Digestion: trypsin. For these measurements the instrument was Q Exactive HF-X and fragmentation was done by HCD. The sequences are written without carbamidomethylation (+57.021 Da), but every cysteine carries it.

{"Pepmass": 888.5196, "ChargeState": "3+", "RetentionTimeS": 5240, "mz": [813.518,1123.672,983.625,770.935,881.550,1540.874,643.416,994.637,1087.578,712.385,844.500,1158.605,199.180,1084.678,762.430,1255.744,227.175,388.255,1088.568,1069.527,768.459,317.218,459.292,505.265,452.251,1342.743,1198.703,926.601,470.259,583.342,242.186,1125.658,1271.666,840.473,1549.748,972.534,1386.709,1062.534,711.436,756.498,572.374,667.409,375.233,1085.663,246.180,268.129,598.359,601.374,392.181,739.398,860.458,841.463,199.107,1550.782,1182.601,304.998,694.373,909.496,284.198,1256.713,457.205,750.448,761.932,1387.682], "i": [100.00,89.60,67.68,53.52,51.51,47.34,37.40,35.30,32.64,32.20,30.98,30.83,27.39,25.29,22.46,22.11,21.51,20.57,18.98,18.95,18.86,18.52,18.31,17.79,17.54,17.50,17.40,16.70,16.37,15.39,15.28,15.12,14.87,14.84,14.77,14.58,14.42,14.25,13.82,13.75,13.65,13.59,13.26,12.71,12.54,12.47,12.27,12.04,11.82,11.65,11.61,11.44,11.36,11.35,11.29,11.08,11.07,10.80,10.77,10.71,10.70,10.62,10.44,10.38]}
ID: GILKPGTTLIEPTSGNTGIGLALAAAVK, probability 99%
Mods: none | Chemical formula: C119H207N31O37 | Error: +3.8 ppm | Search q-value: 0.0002 | Neutral mass: 2662.537 Da
Matched peaks:
199.107	int. PT
242.186	int. LK
246.180	y2
284.198	b3
317.218	y3
388.255	y4
457.205	int. PTSGN
459.292	y5
470.259	int. PGTTL
572.374	y6
583.342	int. PGTTLI
643.416	y7
667.409	b7
750.448	b8-H2O
756.498	y8
761.932	y17-H2O(2+)
762.430	y17-NH3(2+)
768.459	b8
770.935	y17(2+)
813.518	y9
860.458	b18-H2O(2+)
881.550	b9
926.601	y10
983.625	y11
994.637	b10
1084.678	y12
1123.672	b11
1198.703	y13
1255.744	y14
1342.743	y15
1540.874	y17
Probable co-eluting peptide: LIYDLADQGGELLSLR/2 at m/z 888.49, with b2 227.175, y3 375.233, b4 505.265, y10 1087.578, y11 1158.605